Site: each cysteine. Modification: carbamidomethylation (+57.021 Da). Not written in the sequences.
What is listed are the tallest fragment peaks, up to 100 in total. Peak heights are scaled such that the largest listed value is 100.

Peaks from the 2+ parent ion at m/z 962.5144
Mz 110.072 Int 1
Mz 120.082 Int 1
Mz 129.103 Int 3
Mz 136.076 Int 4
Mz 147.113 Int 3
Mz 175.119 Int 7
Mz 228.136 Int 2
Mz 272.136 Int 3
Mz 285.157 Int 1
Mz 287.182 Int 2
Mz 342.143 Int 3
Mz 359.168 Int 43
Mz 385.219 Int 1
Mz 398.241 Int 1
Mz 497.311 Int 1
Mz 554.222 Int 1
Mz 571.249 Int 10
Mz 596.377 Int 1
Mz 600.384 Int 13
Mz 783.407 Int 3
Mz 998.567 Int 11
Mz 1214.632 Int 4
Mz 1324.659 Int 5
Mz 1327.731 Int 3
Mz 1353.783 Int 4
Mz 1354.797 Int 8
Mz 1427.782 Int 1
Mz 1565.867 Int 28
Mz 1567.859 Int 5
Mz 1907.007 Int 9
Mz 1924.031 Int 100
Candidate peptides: {"RSDPDLVAQNIDVVLNR": 0.90}
Modifications: none
Formula: C81H138N26O28
Mass error: -1.6 ppm
Matched intensity: 79%
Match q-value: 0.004
From protein: Nuclear RNA export factor 1 (NXF1, Q9UBU9)
Residues: 233-249
Organism: Homo sapiens
Precursor neutral mass: 1923.014 Da
Peptide ends: one end was not made by the enzyme
Residues the ladder does not order: R1-D3, P4-D5, L6-V7, A8-D12, V13-N16
Interpreted peaks:
175.12  y1
600.38  y5
1353.78  y12
1565.87  y14
359.17  b3
571.25  b5
783.41  b7
1324.66  b12
272.14  y2-NH3
385.22  y3-NH3
342.14  b3-NH3
554.22  b5-NH3
1924.03  precursor
228.14  internal-NI

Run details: The biological material was derived from Homo sapiens. Sample details: strain: MCF7; material: whole cell lysate; extract: affinity pull-down on immobilised UNC0965 (biotinylated UNC0638). Cleaved with trypsin. The experiment used Q Exactive as its mass spectrometer. Multiply charged fragments may be listed at their singly charged m/z, since the data were charge-deconvoluted.